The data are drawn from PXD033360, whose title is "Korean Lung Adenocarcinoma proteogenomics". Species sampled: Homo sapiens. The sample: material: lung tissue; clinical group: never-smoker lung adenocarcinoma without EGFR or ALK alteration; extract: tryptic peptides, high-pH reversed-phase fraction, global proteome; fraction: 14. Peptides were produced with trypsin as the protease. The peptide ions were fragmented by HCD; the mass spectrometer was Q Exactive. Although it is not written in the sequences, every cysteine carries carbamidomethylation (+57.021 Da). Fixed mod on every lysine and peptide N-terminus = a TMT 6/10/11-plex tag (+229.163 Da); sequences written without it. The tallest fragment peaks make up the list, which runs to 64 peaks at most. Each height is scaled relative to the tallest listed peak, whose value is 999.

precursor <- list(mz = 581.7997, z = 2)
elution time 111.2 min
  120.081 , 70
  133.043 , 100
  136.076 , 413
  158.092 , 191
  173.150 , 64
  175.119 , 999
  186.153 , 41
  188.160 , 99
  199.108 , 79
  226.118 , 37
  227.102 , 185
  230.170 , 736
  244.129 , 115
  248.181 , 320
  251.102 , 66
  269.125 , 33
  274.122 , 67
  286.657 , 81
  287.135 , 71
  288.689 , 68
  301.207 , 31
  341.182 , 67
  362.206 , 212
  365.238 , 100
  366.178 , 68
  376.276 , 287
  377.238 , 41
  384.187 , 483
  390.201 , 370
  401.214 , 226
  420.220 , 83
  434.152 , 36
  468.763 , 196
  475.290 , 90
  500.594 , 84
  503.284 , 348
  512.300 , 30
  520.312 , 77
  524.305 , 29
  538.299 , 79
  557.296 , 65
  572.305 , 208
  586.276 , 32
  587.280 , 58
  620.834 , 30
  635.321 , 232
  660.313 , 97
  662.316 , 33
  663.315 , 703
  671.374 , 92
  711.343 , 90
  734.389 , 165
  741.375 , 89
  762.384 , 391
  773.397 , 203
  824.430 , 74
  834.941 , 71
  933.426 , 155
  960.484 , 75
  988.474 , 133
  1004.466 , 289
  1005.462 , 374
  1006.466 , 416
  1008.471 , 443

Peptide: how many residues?
Residues: 7.

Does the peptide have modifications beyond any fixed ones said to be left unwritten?
The answer is no.

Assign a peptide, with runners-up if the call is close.
CLCVPER, 95%

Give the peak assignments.
y1	175.119
cleaved tag	230.170
b3	663.315
y3-NH3	384.187
b4	762.384
b1	390.201
b2	503.284
a3	635.321
y3	401.214
a1	362.206
y6	773.397
y1-NH3	158.092
int(PE)	227.102
a4	734.389
b6	988.474
imm(C(cam))	133.043
y5	660.313
a2	475.290
int(PE-CO)	199.108
a6	960.484
y2-NH3	287.135
int(LC)	274.122

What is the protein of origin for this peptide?
Sharpin (SHARPIN, Q9H0F6), residues 275 to 281.